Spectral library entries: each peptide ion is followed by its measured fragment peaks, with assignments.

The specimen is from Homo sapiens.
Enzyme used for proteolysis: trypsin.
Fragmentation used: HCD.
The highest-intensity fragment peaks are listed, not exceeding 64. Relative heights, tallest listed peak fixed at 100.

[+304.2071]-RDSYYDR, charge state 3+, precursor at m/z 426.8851
- 120.081 6
- 124.050 26
- 136.061 5
- 136.075 86 immonium Y
- 140.081 5
- 142.061 22
- 157.108 4 y1-H2O
- 158.056 13
- 158.092 20 y1-NH3
- 167.081 4
- 168.040 5
- 175.119 100 y1
- 186.051 5
- 223.107 6 internal SY-CO
- 226.082 4
- 227.842 10
- 238.082 4
- 251.102 6 internal SY
- 252.682 4
- 255.108 6
- 273.119 10 y2-NH3
- 279.097 4 internal YD
- 288.202 7
- 288.674 4 b2++
- 290.145 8 y2
- 305.160 5
- 305.214 6 cleaved tag
- 347.100 5
- 399.724 6
- 414.282 7
- 436.182 6 y3-NH3
- 442.276 20
- 451.319 7
- 453.208 25 y3
- 479.206 4
- 481.257 5
- 482.218 7
- 484.213 6
- 495.253 5 b5++
- 550.742 4
- 551.241 5
- 552.768 9 b6++
- 553.244 5
- 553.751 6
- 558.755 5
- 559.254 10
- 559.315 10 b2-NH3
- 559.754 19
- 561.259 11
- 561.760 15
- 562.262 25
- 616.271 14 y4
- 646.347 9 b3-NH3
- 668.280 49
- 692.347 6
- 694.259 13
- 698.365 6
- 703.302 23 y5
- 818.328 21 y6
- 943.390 4
- 944.390 4
- 949.405 6
- 950.405 6
- 957.405 4
Probability correct: 0.99

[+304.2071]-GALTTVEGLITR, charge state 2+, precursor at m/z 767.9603
- 120.081 28
- 136.061 8
- 152.057 11
- 158.092 10 y1-NH3
- 167.081 8
- 169.097 7
- 175.119 59 y1
- 183.149 11
- 185.092 10
- 187.107 22
- 198.088 6
- 199.071 8
- 201.123 8
- 211.144 13
- 215.138 8
- 226.082 6
- 226.118 8
- 227.842 72
- 230.170 19
- 234.184 7
- 245.076 7
- 259.140 23 y2-NH3
- 286.138 7 internal VEG
- 305.214 11 cleaved tag
- 362.235 11 b1
- 388.287 9
- 433.272 19 b2
- 451.319 18
- 485.310 10 y4-NH3
- 546.357 11 b3
- 548.328 10
- 548.373 7
- 559.354 45 y5
- 590.981 6
- 647.403 15 b4
- 670.268 7
- 730.438 10 b5-H2O
- 745.947 13
- 748.450 14 b5
- 762.423 20
- 829.507 10 b6-H2O
- 888.514 14 y8
- 946.472 10
- 969.613 6
- 976.558 10 b7
- 989.559 17 y9
- 1033.583 15 b8
- 1102.639 9 y10
- 1146.665 16 b9
- 1173.678 8 y11
- 1207.573 10
- 1230.697 12
- 1305.744 9
- 1329.750 7
- 1356.751 9
- 1361.765 10
- 1372.772 27
- 1373.771 100
- 1376.646 6
- 1377.781 52
- 1378.782 73
- 1379.789 84
- 1407.783 8
- 1564.011 7
Probability correct: 0.99

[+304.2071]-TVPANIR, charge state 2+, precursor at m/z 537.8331
- 141.102 9
- 156.113 4
- 158.092 14 y1-NH3
- 159.075 4
- 169.097 19
- 175.119 60 y1
- 186.087 5
- 200.139 16
- 227.839 5
- 228.134 7
- 230.170 7
- 255.145 5
- 271.176 10 y2-NH3
- 283.140 54 internal PAN
- 284.124 3
- 288.202 10 y2
- 305.214 5 cleaved tag
- 351.201 4
- 368.192 5
- 368.228 14
- 378.267 3 a1
- 385.219 15 y3-NH3
- 388.249 4
- 396.223 19 internal PANI
- 402.245 4 y3
- 406.261 28 b1
- 413.249 4
- 466.776 8
- 477.334 7 a2
- 487.318 6 b2-H2O
- 505.329 51 b2
- 510.302 9
- 515.818 3
- 528.826 6 prec-H2O++
- 553.307 43 y5-NH3
- 570.334 33 y5
- 645.425 3 a4
- 652.375 4 y6-NH3
- 669.402 13 y6
- 673.418 21 b4
- 759.464 4 a5
- 770.448 7
- 776.426 3
- 777.429 7
- 787.461 31 b5
- 827.468 3
- 842.483 5
- 845.493 13
- 875.509 5
- 895.501 5
- 896.495 12
- 899.502 6
- 900.546 4 b6
- 901.507 6
- 902.512 10
- 912.523 31
- 913.520 90
- 914.520 100
- 917.530 61
- 918.533 68
- 919.537 95
- 942.516 6
- 943.518 7
- 945.525 5
Probability correct: 0.99